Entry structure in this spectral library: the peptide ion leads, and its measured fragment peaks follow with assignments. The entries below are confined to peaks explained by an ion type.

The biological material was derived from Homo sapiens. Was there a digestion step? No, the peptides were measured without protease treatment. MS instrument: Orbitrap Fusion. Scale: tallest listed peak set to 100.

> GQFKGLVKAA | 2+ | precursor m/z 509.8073
84.081 (5) = K-NH3 immonium
161.092 (2) = y2
169.061 (2) = b2-NH3
186.087 (4) = b2
289.188 (1) = y3
558.362 (1) = y6
631.356 (1) = b6
686.456 (1) = y7
730.424 (4) = b7
833.522 (2) = y8
911.546 (1) = b9-H2O
929.557 (3) = b9
1018.605 (100) = precursor
Confidence: 0.99

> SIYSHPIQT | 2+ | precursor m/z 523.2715
84.044 (4) = Q-NH3 immonium
86.097 (18) = L/I immonium
101.071 (4) = Q immonium
102.055 (2) = y1-H2O
110.071 (11) = H immonium
120.066 (11) = y1
136.076 (9) = Y immonium
173.129 (78) = a2
183.149 (5) = internal PI-CO
201.124 (22) = b2
211.144 (3) = internal PI
225.098 (2) = internal SH
230.114 (7) = y2-H2O
231.098 (5) = y2-NH3
235.119 (3) = internal HP
248.125 (7) = y2
339.203 (7) = internal PIQ
370.151 (6) = internal YSH-H2O
388.163 (12) = internal YSH
423.214 (2) = y7++
441.235 (2) = y4-NH3
458.262 (12) = y4
560.283 (2) = a5
570.267 (3) = b5-H2O
577.309 (3) = y5-H2O
588.279 (6) = b5
595.321 (3) = y5
682.352 (7) = y6
798.416 (16) = b7
827.405 (7) = y7-H2O
828.392 (8) = y7-NH3
845.416 (79) = y7
898.480 (2) = a8
926.474 (54) = b8
1045.532 (100) = precursor
Confidence: 0.99

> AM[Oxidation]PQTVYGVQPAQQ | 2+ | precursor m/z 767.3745
101.071 (7) = Q immonium
130.050 (6) = y1-NH3
141.102 (4) = internal PA-CO
147.076 (16) = y1
169.097 (6) = internal PA
173.129 (2) = internal TV-CO
200.103 (4) = internal AQ
201.123 (3) = internal TV
219.080 (7) = b2
226.119 (10) = internal PQ
257.125 (20) = y2-H2O
258.109 (13) = y2-NH3
275.135 (14) = y2
297.156 (20) = internal QPA
309.156 (21) = internal PQT-H2O
327.167 (11) = internal PQT
426.200 (7) = y4-NH3
426.236 (6) = internal PQTV
443.225 (91) = y4
444.193 (6) = b4
545.236 (5) = b5
571.285 (66) = y5
580.307 (4) = b6-CH4SO
626.297 (17) = b6-H2O
644.307 (44) = b6
727.374 (35) = y7
807.371 (29) = b7
890.437 (63) = y8
963.461 (93) = b9
1073.502 (5) = b10-H2O
1091.521 (100) = b10
1259.604 (9) = b12
1315.670 (9) = y12
1387.669 (21) = b13
1533.744 (70) = precursor
Confidence: 0.99

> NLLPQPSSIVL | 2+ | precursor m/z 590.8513
86.094 (58) = L/I immonium
132.101 (21) = y1
200.139 (24) = a2
228.134 (27) = b2
231.170 (28) = y2
341.218 (71) = b3
566.330 (23) = b5
615.370 (39) = y6
840.482 (94) = y8
950.531 (71) = b9
1049.597 (100) = b10
Confidence: 0.99

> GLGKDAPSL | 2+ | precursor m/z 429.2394
84.081 (10) = K-NH3 immonium
86.096 (100) = L/I immonium
132.102 (22) = y1
143.118 (51) = a2
157.097 (3) = internal PS-CO
171.113 (19) = b2
185.092 (4) = internal PS
219.134 (7) = y2
298.176 (2) = y3-H2O
301.151 (3) = internal GKD
316.187 (16) = y3
372.188 (9) = internal GKDA
453.246 (3) = b5-H2O
471.256 (3) = b5
514.301 (3) = a6
524.284 (3) = b6-H2O
542.294 (33) = b6
639.344 (14) = b7
669.356 (12) = y7-H2O
687.366 (76) = y7
708.367 (12) = b8-H2O
726.378 (44) = b8
800.451 (4) = y8
Confidence: 0.99